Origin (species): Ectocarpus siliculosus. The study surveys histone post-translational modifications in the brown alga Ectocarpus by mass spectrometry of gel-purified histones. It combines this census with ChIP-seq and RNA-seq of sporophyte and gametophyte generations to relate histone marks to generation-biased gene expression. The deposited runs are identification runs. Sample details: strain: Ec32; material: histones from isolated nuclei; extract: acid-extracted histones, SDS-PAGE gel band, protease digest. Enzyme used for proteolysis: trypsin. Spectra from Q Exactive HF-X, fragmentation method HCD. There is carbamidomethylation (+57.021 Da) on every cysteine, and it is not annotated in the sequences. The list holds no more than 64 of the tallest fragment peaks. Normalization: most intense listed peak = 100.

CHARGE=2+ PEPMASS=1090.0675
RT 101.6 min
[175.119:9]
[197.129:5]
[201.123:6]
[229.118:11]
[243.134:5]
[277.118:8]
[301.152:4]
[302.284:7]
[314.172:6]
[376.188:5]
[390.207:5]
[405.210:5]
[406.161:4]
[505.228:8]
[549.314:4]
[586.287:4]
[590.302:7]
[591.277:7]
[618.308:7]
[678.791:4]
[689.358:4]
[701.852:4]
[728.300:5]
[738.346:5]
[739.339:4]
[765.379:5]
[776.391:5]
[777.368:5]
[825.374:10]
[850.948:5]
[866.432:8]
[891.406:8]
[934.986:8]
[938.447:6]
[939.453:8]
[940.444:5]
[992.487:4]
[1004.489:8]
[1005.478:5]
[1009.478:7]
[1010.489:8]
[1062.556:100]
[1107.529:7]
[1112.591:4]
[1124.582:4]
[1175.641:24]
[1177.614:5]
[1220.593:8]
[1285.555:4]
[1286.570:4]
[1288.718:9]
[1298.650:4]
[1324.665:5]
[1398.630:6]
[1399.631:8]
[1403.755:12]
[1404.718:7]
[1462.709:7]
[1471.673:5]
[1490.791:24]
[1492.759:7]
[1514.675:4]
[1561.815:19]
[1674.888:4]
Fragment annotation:
y1	175.119
int PV	197.129
a2	201.123
b2	229.118
int EL	243.134
int EF	277.118
int ELA	314.172
b3	376.188
int EFE	406.161
b4	505.228
y4	549.314
b5	618.308
b6	689.358
y6	765.379
b7	776.391
y7	866.432
b8	891.406
b9	1004.489
y9	1062.556
y10	1175.641
y11	1288.718
y12	1403.755
y13	1490.791
y14	1561.815
y15	1674.888
Hits:
1) VEFELASDLLPVTSENFLR 0.99
Modified residues: none | Calculated monoisotopic mass: 2178.1208 Da | Explained intensity: 58% | Bond coverage: 13 of 18 | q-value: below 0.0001 | Organism: Ectocarpus siliculosus | Measured neutral mass: 2178.120 Da